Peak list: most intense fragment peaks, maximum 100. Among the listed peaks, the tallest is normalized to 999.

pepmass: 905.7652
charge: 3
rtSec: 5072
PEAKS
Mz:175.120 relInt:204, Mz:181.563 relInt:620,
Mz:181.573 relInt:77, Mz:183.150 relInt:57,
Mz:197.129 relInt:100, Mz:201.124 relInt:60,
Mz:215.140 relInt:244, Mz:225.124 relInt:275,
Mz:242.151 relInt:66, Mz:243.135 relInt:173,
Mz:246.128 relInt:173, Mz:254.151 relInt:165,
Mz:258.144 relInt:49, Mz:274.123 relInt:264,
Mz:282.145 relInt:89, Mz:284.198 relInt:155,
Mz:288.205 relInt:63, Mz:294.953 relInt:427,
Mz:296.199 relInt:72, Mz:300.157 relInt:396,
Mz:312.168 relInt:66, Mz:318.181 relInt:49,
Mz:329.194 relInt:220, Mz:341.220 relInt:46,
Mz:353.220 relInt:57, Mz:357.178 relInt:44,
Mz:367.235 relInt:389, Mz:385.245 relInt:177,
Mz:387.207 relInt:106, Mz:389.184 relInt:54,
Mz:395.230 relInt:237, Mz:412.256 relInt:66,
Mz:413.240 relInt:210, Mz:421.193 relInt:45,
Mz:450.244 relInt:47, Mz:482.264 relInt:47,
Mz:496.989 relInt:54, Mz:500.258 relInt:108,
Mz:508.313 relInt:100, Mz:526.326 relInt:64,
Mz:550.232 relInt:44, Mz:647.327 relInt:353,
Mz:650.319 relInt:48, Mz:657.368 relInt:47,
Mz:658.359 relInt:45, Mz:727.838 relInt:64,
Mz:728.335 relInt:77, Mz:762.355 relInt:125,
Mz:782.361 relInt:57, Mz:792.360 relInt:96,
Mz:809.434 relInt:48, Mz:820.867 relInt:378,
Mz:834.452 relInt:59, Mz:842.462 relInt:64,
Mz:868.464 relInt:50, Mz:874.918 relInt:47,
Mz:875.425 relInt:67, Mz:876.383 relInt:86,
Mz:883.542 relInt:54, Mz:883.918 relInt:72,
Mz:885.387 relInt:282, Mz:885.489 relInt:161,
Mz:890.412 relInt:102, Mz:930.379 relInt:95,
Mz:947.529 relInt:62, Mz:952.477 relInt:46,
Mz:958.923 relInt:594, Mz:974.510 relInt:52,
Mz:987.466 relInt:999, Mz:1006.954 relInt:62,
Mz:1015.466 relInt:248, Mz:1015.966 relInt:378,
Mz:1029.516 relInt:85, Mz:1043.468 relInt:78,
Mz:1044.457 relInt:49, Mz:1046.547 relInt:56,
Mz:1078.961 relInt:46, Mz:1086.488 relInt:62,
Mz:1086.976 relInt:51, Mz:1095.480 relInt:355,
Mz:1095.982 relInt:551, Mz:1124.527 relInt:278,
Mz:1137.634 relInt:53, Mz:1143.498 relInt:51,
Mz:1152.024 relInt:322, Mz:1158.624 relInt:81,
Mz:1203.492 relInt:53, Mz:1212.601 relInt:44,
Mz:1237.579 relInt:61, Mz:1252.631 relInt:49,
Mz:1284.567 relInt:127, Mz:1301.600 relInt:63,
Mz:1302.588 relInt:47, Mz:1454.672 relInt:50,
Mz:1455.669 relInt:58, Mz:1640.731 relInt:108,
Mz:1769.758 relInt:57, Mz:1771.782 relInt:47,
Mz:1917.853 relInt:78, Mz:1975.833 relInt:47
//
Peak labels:
175.120  y1 +R
329.194  y3 +PG
500.258  y5 +GN
647.327  y6 +F
762.355  y7 +D
890.412  y8 +Q
987.466  y9 +P
1124.527  y10 +H
1284.567  y11 +C(cam)
1454.672  y12 +K(ac)
727.838  y12++
792.360  y13++ +E
1640.731  y14 +G
820.867  y14++
1769.758  y15 +E
885.387  y15++
958.923  y16++ +F
1015.466  y17++ +I
1095.480  y18++ +C(cam)
1152.024  y19++ +L
243.135  b2 +EL
300.157  b3 +G
413.240  b4 +I
526.326  b5 +L
312.168  y3-NH3
876.383  y15-H2O++
1006.954  y17-NH3++
1086.976  y18-NH3++
225.124  b2-H2O
282.145  b3-H2O
395.230  b4-H2O
508.313  b5-H2O
215.140  a2
385.245  a4
246.128  internal LC(cam)-CO
274.123  internal LC(cam)
284.198  internal LGI
357.178  internal GEK(ac)
387.207  internal ILC(cam)
421.193  internal C(cam)IF
550.232  internal C(cam)IFE
728.335  y12++ iso1
1015.966  y17++ iso1
1095.982  y18++ iso1
1455.669  y12 iso1
Assignment: ELGILC(cam)IFEGEK(ac)C(cam)HPQDFGNPGR
How sure: confident
PTMs: carbamidomethylation on C6, acetylation on K12 and carbamidomethylation on C13 | Calculated monoisotopic mass: 2714.2581 Da | Precursor error: +5.8 ppm | Bond coverage: 19 of 22 | Source protein: Signal recognition particle subunit SEC65 (SEC65, P29478) | Protein's organism: Saccharomyces cerevisiae

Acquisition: In terms of species, the sample is from Saccharomyces cerevisiae. Sample conditions: material: cells; medium: medium lacking leucine and uracil. Cleaved with trypsin. Acquisition details: instrument Orbitrap Eclipse, fragmentation HCD.